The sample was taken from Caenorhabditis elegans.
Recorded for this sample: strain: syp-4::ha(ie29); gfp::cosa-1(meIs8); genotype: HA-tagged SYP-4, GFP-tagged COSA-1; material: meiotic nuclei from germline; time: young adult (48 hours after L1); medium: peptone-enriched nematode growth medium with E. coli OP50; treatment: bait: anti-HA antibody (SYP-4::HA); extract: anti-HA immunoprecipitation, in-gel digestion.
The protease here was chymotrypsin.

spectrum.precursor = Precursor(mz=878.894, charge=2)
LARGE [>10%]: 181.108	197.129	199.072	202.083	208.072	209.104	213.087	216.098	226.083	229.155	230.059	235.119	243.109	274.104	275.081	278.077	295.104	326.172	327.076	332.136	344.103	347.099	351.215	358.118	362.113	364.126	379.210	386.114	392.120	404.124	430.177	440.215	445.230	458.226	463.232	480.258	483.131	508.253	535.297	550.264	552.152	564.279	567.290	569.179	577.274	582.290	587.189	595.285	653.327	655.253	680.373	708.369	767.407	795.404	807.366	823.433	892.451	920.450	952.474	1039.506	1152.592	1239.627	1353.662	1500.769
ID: ENC[Carbamidomethyl]NSISEGLAHPDLT, confident
PTMs: carbamidomethylation on C3
Explained intensity: 44%
Bond coverage: 9 of 15
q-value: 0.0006
Protein: Nucleolar protein 56 (nol-56, Q21276)
Specificity: one end was not made by the enzyme
Fragment matches:
216.10 → a2
226.08 → b2-H2O
274.10 → internal SEG
326.17 → internal PDL
344.10 → internal C[Carbamidomethyl]NS-H2O
362.11 → internal C[Carbamidomethyl]NS
379.21 → internal GLAH
386.11 → b3-H2O
404.12 → b3
445.23 → y4
463.23 → internal HPDL
564.28 → y5-H2O
582.29 → y5
587.19 → b5-H2O
653.33 → y6
823.43 → y8
952.47 → y9
1039.51 → y10
1152.59 → y11
1239.63 → y12
1353.66 → y13